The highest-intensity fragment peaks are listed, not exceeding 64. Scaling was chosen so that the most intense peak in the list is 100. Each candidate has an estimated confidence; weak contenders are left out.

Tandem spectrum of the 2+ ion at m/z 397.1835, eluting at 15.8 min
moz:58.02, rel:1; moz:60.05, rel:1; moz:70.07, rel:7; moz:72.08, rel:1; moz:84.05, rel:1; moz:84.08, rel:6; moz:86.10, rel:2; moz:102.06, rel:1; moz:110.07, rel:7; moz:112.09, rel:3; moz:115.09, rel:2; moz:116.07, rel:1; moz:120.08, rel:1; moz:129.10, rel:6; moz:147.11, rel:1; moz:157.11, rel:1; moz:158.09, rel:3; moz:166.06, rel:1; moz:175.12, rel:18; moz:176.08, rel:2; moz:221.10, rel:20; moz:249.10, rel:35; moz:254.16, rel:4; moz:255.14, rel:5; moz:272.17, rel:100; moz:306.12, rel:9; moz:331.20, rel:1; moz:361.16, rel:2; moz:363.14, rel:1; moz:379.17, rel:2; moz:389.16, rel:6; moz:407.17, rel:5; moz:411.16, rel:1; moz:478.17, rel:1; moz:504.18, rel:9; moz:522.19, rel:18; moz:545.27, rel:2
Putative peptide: (-17.03)-QHGTDPR
Reliability: almost certain, 99%
Mods: cyclisation to pyroglutamate on the N-terminus; Chemical formula: C32H48N12O12; Monoisotopic mass: 792.3515 Da; Mass error: +1.2 ppm; Cleavages seen: 5 of 6; Protein's organism: Mus musculus; Observed mass: 792.352 Da
Marked peaks: 175.12 y1; 272.17 y2; 545.27 y5; 249.10 b2; 306.12 b3; 407.17 b4; 522.19 b5; 157.11 y1-H2O; 158.09 y1-NH3; 254.16 y2-H2O; 255.14 y2-NH3; 389.16 b4-H2O; 504.18 b5-H2O; 84.05 a1; 221.10 a2; 379.17 a4; 411.16 internal-HGTD; 70.07 P immonium; 110.07 H immonium; 112.09 R-NH3 immonium

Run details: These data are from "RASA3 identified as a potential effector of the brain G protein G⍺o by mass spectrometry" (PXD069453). The sample was prepared from Mus musculus. Proteolytic enzyme: trypsin. MS instrument: Q Exactive Plus | fragmentation: HCD.